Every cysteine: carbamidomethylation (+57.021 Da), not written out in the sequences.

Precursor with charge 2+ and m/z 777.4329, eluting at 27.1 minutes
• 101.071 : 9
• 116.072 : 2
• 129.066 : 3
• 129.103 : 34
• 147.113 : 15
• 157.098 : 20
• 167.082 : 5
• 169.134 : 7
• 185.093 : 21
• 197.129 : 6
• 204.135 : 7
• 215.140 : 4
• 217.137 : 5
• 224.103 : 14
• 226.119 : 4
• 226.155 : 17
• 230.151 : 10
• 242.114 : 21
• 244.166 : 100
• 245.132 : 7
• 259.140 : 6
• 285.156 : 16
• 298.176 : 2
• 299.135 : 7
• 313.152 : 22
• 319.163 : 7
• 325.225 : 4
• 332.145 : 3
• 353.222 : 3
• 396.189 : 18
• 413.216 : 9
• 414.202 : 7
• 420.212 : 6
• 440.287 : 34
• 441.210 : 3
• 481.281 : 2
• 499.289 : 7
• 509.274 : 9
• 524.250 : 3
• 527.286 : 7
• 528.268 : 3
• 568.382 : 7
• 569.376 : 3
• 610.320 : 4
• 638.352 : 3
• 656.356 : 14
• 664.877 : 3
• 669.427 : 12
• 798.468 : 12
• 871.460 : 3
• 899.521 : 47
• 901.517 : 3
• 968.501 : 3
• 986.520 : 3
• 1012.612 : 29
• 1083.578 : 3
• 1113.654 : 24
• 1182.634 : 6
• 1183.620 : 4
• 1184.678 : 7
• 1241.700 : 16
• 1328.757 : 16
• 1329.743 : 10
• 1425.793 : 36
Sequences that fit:
#1 GAPSGATLTETKPVPK - secure, 99%
Chemical formula: C68H116N18O23
Precursor error: +3.3 ppm
Explained intensity: 79%
Cleavages seen: 12 of 15
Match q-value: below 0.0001
From protein: Oxaloacetate decarboxylase gamma chain (FUT82_03430, A0A0B7GS40)
Protein positions: 51-66
Order not shown by the fragments: G1-A2, G5-A6, P13-V14
Explained peaks:
• 101.071 : 9 <a2>
• 116.072 : 2 <n/a>
• 129.066 : 3 <b2>
• 129.103 : 34 <y1-H2O>
• 147.113 : 15 <y1>
• 157.098 : 20 <int(PS-CO)>
• 167.082 : 5 <int(PS-H2O)>
• 169.134 : 7 <int(PV-CO)>
• 185.093 : 21 <int(PS)>
• 197.129 : 6 <int(PV)>
• 204.135 : 7 <n/a>
• 215.140 : 4 <int(TL)>
• 217.137 : 5 <n/a>
• 224.103 : 14 <int(PSG-H2O)>
• 226.119 : 4 <b3>
• 226.155 : 17 <y2-H2O>
• 230.151 : 10 <int(TK)>
• 242.114 : 21 <int(PSG)>
• 244.166 : 100 <y2>
• 245.132 : 7 <n/a>
• 259.140 : 6 <n/a>
• 285.156 : 16 <a4>
• 298.176 : 2 <n/a>
• 299.135 : 7 <n/a>
• 313.152 : 22 <b4>
• 319.163 : 7 <n/a>
• 325.225 : 4 <y3-H2O>
• 332.145 : 3 <int(TET)>
• 353.222 : 3 <n/a>
• 396.189 : 18 <n/a>
• 413.216 : 9 <a6>
• 414.202 : 7 <int(PSGAT)>
• 420.212 : 6 <n/a>
• 440.287 : 34 <y4>
• 441.210 : 3 <b6>
• 481.281 : 2 <n/a>
• 499.289 : 7 <n/a>
• 509.274 : 9 <n/a>
• 524.250 : 3 <b7-H2O>
• 527.286 : 7 <int(PSGATL)>
• 528.268 : 3 <n/a>
• 568.382 : 7 <y5>
• 569.376 : 3 <n/a>
• 610.320 : 4 <n/a>
• 638.352 : 3 <n/a>
• 656.356 : 14 <y13-NH3(2+)>
• 664.877 : 3 <y13(2+)>
• 669.427 : 12 <y6>
• 798.468 : 12 <y7>
• 871.460 : 3 <n/a>
• 899.521 : 47 <y8>
• 901.517 : 3 <n/a>
• 968.501 : 3 <n/a>
• 986.520 : 3 <n/a>
• 1012.612 : 29 <y9>
• 1083.578 : 3 <n/a>
• 1113.654 : 24 <y10>
• 1182.634 : 6 <n/a>
• 1183.620 : 4 <n/a>
• 1184.678 : 7 <n/a>
• 1241.700 : 16 <n/a>
• 1328.757 : 16 <y13>
• 1329.743 : 10 <n/a>
• 1425.793 : 36 <y14>

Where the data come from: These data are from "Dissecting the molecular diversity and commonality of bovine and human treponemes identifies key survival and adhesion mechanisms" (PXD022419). Sample details: material: cell pellet. Protease: trypsin. The measurements were made on Q Exactive.